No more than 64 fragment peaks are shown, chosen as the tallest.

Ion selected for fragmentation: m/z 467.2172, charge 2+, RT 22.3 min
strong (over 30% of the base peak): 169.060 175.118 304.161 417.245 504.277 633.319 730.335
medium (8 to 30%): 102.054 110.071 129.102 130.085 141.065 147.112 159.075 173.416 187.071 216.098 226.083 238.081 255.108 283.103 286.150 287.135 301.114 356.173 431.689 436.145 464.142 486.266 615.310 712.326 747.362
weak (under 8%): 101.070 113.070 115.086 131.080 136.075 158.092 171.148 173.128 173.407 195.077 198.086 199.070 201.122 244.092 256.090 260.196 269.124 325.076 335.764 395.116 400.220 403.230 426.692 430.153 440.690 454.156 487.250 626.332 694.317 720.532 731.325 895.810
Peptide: (+27.99)-GTNESLER 90%
Modified residues: formylation on the N-terminus
Formula: C36H60N12O17
Theoretical neutral mass: 932.4199 Da
Error: -0.1 ppm
Matched intensity: 66%
Bond coverage: 6 of 7
Measured neutral mass: 932.420 Da
Order not fixed by the main ion series: G1-T2
What each peak is:
175.118,y1
304.161,y2
417.245,y3
504.277,y4
633.319,y5
747.362,y6
187.071,b2
301.114,b3
430.153,b4
158.092,y1-17
286.150,y2-18
287.135,y2-17
400.220,y3-17
486.266,y4-18
487.250,y4-17
615.310,y5-18
730.335,y6-17
169.060,b2-18
283.103,b3-18
159.075,a2
173.128,SL-28 internal
198.086,TN-18 internal
201.122,SL internal
216.098,TN internal
226.083,NE-18 internal
244.092,NE internal
102.054,E immonium

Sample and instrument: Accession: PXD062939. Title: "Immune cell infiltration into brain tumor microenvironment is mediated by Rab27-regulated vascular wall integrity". Organism: Mus musculus. Recorded for this sample: genotype: Rab27a/b double heterozygous; time: 3 months of age. Enzyme: trypsin. Instrument of acquisition: Orbitrap Fusion.